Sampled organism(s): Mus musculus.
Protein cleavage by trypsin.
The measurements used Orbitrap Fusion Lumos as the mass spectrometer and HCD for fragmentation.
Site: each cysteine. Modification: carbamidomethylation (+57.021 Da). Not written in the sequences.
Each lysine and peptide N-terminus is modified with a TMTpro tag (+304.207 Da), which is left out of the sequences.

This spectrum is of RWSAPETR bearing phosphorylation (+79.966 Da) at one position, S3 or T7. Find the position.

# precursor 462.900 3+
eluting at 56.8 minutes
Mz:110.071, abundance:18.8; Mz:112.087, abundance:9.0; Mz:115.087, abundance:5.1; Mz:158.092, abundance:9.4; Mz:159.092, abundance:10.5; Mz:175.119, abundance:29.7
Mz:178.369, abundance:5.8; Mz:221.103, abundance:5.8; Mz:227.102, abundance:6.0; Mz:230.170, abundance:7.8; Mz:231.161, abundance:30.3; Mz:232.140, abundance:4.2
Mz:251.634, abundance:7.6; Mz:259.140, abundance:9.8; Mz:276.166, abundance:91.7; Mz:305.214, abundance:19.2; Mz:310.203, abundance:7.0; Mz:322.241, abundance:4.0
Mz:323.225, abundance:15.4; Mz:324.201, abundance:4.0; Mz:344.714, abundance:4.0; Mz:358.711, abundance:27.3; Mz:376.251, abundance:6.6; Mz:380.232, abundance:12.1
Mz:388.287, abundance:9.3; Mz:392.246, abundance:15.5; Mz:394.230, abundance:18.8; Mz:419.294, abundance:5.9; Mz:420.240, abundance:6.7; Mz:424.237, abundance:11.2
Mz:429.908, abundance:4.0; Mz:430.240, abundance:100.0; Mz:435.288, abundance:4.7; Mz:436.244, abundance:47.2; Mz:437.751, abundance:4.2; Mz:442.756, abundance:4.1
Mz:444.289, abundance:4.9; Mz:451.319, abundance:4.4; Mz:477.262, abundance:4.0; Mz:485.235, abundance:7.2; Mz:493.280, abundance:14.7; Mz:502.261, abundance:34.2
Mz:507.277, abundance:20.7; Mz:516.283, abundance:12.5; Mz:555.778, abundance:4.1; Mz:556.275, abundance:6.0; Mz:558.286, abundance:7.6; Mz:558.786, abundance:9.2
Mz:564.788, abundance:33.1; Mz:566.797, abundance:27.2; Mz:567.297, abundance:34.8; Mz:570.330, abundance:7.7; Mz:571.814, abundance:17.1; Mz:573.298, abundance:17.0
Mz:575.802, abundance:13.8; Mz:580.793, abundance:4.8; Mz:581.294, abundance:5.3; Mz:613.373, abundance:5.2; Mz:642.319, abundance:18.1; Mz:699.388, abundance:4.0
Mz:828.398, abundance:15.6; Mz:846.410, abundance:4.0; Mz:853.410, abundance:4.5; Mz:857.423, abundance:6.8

Answer: S3 (RWS(+79.97)APETR). The ions y2+ at 276.166, y4+ at 502.261 and y5+ at 573.298 fit S3 and not T7.

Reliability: 99%
Matched peaks: 175.12 y1+ +R | 276.17 y2+ +T | 502.26 y4+ +PE | 251.63 y4++ | 573.30 y5+ +A | 231.16 b1++ +R | 324.20 b2++ +W | 158.09 y1-NH3+ | 259.14 y2-NH3+ | 485.24 y4-NH3+ | 642.32 y6-H3PO4+ | 828.40 y7-H3PO4+ | 358.71 b3-H3PO4++ | 394.23 b4-H3PO4++ | 442.76 b5-H3PO4++ | 507.28 b6-H3PO4++ | 430.24 precursor-H3PO4+++ | 227.10 int PE | 112.09 immonium R-NH3 | 159.09 immonium W | 305.21 intact tag